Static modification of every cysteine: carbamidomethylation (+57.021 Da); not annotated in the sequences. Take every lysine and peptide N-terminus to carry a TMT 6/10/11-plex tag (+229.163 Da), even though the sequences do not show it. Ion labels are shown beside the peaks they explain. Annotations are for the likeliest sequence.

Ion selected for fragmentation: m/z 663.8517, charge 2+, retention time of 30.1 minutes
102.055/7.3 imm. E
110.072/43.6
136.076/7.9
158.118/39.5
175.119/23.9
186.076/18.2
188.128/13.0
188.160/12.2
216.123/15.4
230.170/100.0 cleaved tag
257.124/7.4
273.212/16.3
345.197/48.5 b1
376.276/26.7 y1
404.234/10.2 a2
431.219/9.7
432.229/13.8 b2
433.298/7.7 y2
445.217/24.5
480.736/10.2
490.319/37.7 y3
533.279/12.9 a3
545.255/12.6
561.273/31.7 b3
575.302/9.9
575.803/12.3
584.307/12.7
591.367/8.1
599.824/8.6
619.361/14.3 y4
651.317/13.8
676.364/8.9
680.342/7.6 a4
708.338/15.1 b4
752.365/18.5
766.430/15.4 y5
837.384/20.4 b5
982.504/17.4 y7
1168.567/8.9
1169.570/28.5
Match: DSEFEGGK (confidence 0.99)
Modifications: only the fixed ones
Monoisotopic mass: 1325.6869 Da
Explained intensity: 50%
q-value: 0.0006
Observed mass: 1325.689 Da
Residues the ladder does not order: none

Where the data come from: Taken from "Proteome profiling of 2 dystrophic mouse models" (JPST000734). Sampled organism(s): Mus musculus. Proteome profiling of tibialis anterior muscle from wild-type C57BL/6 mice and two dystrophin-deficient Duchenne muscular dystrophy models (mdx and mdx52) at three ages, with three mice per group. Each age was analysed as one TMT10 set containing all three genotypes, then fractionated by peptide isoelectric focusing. Sample conditions: strain: C57BL/6 background; material: tibialis anterior muscle; health: mixed: healthy and Duchenne muscular dystrophy models; time: 16 weeks of age; multiplexed genotypes: wild type, mdx, mdx52 (3 mice each); fraction: IEF fraction 23. Proteins were subjected to digestion with trypsin. The peptide ions were fragmented by HCD; the mass spectrometer was Q Exactive.